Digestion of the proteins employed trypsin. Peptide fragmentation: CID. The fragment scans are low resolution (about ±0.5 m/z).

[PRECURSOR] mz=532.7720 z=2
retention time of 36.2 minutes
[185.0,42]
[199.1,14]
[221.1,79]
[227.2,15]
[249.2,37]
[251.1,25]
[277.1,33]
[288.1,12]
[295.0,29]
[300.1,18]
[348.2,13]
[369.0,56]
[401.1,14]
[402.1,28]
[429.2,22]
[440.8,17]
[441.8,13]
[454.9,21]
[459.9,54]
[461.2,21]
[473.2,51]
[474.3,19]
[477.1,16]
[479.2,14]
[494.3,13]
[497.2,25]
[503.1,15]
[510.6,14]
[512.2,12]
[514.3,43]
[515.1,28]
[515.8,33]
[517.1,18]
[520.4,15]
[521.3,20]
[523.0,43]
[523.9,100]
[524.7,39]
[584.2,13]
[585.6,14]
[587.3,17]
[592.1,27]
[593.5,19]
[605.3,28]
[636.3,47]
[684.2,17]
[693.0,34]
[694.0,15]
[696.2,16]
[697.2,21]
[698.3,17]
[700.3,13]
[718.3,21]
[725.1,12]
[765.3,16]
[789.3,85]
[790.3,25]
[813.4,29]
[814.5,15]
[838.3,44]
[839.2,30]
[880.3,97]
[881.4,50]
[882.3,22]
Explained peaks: {"185.0": "b(2)", "288.1": "y(2)", "300.1": "b(3)", "402.1": "y(3)", "429.2": "b(4)", "440.8": "y(7)(2+)", "473.2": "y(4)", "474.3": "y(4) isotope", "497.2": "y(8)(2+)", "523.9": "parent-H2O(2+)", "592.1": "b(5)", "636.3": "y(5)", "765.3": "y(6)", "880.3": "y(7)", "881.4": "y(7) isotope"}
Call: AIDEYANLR (0.99)
Modifications: none; Chemical formula: C46H73N13O16; Precursor error: -0.4 ppm; Explained intensity: 31%; Bonds covered: 7 of 8; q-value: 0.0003; Order taken from the database: L8-R9